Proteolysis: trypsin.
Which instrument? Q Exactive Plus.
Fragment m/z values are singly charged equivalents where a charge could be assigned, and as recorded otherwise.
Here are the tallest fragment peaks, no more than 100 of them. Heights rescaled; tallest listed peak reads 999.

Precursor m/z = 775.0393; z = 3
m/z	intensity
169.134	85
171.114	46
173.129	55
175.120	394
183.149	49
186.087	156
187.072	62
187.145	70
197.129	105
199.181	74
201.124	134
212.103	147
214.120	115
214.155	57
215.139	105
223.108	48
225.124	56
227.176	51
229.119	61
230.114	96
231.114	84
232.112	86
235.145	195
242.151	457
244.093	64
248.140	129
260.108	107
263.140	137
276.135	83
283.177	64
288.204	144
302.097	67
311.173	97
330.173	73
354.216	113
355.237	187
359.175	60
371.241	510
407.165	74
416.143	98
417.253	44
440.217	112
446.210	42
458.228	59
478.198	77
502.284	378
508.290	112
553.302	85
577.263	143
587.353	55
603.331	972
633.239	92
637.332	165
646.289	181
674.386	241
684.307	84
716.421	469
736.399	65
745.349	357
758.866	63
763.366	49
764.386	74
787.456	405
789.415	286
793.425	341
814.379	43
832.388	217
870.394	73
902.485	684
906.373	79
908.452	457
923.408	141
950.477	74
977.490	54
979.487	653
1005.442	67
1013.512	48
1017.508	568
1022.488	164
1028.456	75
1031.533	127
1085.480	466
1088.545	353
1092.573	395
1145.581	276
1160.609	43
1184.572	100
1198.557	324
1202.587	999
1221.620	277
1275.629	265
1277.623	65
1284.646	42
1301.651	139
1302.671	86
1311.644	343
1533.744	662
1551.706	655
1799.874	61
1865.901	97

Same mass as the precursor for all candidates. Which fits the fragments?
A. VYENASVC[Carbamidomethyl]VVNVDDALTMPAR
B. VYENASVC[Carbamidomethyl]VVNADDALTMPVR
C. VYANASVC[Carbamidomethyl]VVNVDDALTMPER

(B)

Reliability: high
Assignments: int PV-CO (169.134), y1 (175.120), int NA (186.087), int AD (187.072), int LT-CO (187.145), int PV (197.129), int VN (214.120), int LT (215.139), int VC[Carbamidomethyl]-CO (232.112), a2 (235.145), int EN (244.093), int VC[Carbamidomethyl] (260.108), b2 (263.140), int ADD (302.097), y3-NH3 (354.216), int VC[Carbamidomethyl]V (359.175), y3 (371.241), int NADD (416.143), int SVC[Carbamidomethyl]V (446.210), int YENA (478.198), y4 (502.284), b5 (577.263), y5 (603.331), b6-H2O (646.289), y6 (716.421), b7-H2O (745.349), b7 (763.366), y7 (787.456), y8 (902.485), b8-NH3 (906.373), b8 (923.408), b9-NH3 (1005.442), y9 (1017.508), y19-NH3^2+ (1022.488), y10 (1088.545), y11-H2O (1184.572), y11 (1202.587), y12-NH3 (1284.646), y12 (1301.651), y17-H2O (1799.874)